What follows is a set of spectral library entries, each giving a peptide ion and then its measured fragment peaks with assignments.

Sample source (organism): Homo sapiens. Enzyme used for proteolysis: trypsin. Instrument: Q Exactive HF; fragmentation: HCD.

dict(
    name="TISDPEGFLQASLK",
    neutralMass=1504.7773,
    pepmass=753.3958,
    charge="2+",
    ms2={101.071: (11, "immonium Q"), 102.055: (5, "immonium E"), 110.072: 6, 120.081: (14, "immonium F"), 129.102: (10, "y1-H2O"), 130.065: 6, 130.086: (3, "y1-NH3"), 136.076: 20, 142.123: 3, 143.118: 6, 147.113: (8, "y1"), 159.091: 15, 171.113: 3, 173.128: (4, "IS-CO internal"), 175.119: 10, 183.149: 3, 185.165: 3, 187.087: 3, 187.144: (100, "a2"), 197.128: (3, "b2-H2O"), 199.107: (5, "PE-CO internal"), 201.123: (5, "IS internal"), 203.066: (2, "SD internal"), 211.143: 3, 215.139: (32, "b2"), 216.698: 8, 221.128: 2, 227.102: (11, "PE internal"), 229.118: 3, 233.167: 2, 242.149: (3, "LQ internal"), 243.133: 3, 299.171: 2, 302.170: (4, "b3"), 303.279: 3, 340.188: 7, 347.230: (5, "y3"), 399.190: (3, "b4-H2O"), 417.198: (4, "b4"), 418.264: (4, "y4"), 545.300: (20, "y10^2"), 546.324: (5, "y5"), 659.413: (6, "y6"), 666.356: 2, 672.335: (2, "PEGFLQ internal"), 723.384: 9, 739.256: 5, 794.414: 3, 806.478: (2, "y7"), 863.499: (10, "y8"), 864.515: 4, 881.433: 4, 968.480: 6, 973.361: 9, 974.349: 5, 992.542: (6, "y9"), 1052.524: 5, 1053.514: 4, 1089.594: (40, "y10"), 1097.512: 2, 1204.635: 5, 1205.617: 3, 1215.627: 3, 1291.652: (20, "y12")}
)
Confidence in the match: almost certain

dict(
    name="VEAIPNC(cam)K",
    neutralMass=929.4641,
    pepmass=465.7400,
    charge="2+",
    ms2={101.071: 8, 102.055: (11, "immonium E"), 104.053: 12, 110.071: 23, 112.087: 12, 115.087: 7, 116.071: 8, 120.081: 51, 129.102: (63, "y1-H2O"), 130.087: (27, "y1-NH3"), 131.118: 12, 136.076: 22, 147.113: (66, "y1"), 157.109: 10, 157.133: 81, 158.091: 13, 171.113: 8, 175.119: 81, 185.128: 67, 199.181: 11, 201.123: (52, "a2"), 203.121: 9, 212.103: 9, 216.954: 8, 225.123: 7, 229.118: (50, "b2"), 242.150: 23, 262.151: 12, 267.116: 12, 271.176: 8, 272.171: 25, 277.172: 7, 294.181: 24, 295.184: 39, 298.212: 7, 300.155: (29, "b3"), 307.143: (19, "y2"), 309.153: 17, 351.202: 14, 352.205: 44, 372.133: (10, "PNC(cam) internal"), 420.220: 19, 421.188: (8, "y3"), 438.317: 16, 443.269: 9, 456.767: 46, 501.214: (6, "y4-NH3"), 507.252: 100, 518.239: (94, "y4"), 541.309: 14, 587.390: 9, 617.299: 9, 618.282: 20, 631.324: (7, "y5"), 635.310: 84, 637.260: 16, 642.358: 18, 702.363: (18, "y6"), 703.357: 9, 727.449: 13, 748.394: 75, 755.441: 10, 773.452: 17, 870.505: 9}
)
Confidence in the match: almost certain

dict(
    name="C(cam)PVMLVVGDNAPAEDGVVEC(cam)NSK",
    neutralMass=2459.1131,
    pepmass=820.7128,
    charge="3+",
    ms2={120.081: 60, 129.102: (25, "y1-H2O"), 133.043: (13, "a1"), 136.076: 12, 141.102: (34, "AP-CO internal"), 147.113: (22, "y1"), 169.097: (54, "AP internal"), 173.128: 96, 175.119: 28, 201.123: 100, 217.479: 15, 219.149: 53, 247.144: 25, 260.197: 14, 272.124: (12, "VGD internal"), 287.099: (24, "GDN internal"), 298.139: (45, "PAE internal"), 303.170: 12, 348.191: (69, "y3"), 357.159: (30, "b3"), 386.166: (17, "VGDN internal"), 413.167: (37, "PAED internal"), 446.271: 24, 470.187: (18, "b4-H2O"), 488.200: (24, "b4"), 508.218: (44, "y4"), 525.230: 12, 541.255: 13, 578.779: 30, 601.285: (38, "b5"), 637.260: (58, "y5"), 646.378: 12, 652.793: (52, "y12^2"), 654.280: 18, 672.360: (12, "a6"), 700.352: (83, "b6"), 706.390: 16, 736.329: (78, "y6"), 770.316: 12, 799.423: (46, "b7"), 811.430: 19, 873.505: 13, 882.394: 25, 883.396: 27, 892.421: (50, "y8"), 918.480: 17, 971.466: (29, "b9"), 994.508: 15, 995.486: 33, 996.485: 41, 1007.447: (45, "y9"), 1033.504: 38, 1085.505: (15, "b10"), 1108.568: 19, 1109.566: 47, 1136.486: (35, "y10"), 1138.520: 13, 1139.528: (14, "b11-NH3"), 1156.547: (39, "b11"), 1193.538: 91, 1207.523: (24, "y11"), 1292.602: 26, 1304.579: (71, "y12"), 1439.681: 34}
)
Confidence in the match: almost certain